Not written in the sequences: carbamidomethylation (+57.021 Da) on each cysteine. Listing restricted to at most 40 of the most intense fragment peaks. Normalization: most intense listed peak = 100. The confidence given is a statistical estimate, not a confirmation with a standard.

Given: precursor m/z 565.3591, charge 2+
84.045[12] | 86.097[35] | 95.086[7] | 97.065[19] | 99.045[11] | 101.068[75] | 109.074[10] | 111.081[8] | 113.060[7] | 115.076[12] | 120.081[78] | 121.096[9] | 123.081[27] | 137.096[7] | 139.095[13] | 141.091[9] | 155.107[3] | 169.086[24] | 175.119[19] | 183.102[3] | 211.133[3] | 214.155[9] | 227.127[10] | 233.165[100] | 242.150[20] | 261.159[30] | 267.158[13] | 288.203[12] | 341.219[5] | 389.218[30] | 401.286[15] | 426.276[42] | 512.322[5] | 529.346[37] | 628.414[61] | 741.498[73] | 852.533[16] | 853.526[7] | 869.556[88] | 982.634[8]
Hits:
1) FLQLVQLLR - 0.99
Calculated monoisotopic mass: 1128.7019 Da | Cleavages seen: 8 of 8 | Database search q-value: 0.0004 | Precursor neutral mass: 1128.704 Da | Residues whose order the peaks leave open: none
Annotation: 233.165 -> a2; 869.556 -> y7; 120.081 -> immonium F; 741.498 -> y6; 628.414 -> y5; 529.346 -> y4; 86.097 -> immonium L/I; 389.218 -> b3; 261.159 -> b2; 242.150 -> internal LQ; 175.119 -> y1; 852.533 -> y7-NH3; 401.286 -> y3; 288.203 -> y2; 84.045 -> immonium Q-NH3; 214.155 -> internal LQ-CO; 982.634 -> y8; 341.219 -> internal QLV; 512.322 -> y4-NH3

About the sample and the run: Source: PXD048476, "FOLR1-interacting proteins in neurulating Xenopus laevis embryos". The sample material stems from Xenopus laevis. The proteins had been digested by trypsin. Mass spectrometer: Q Exactive.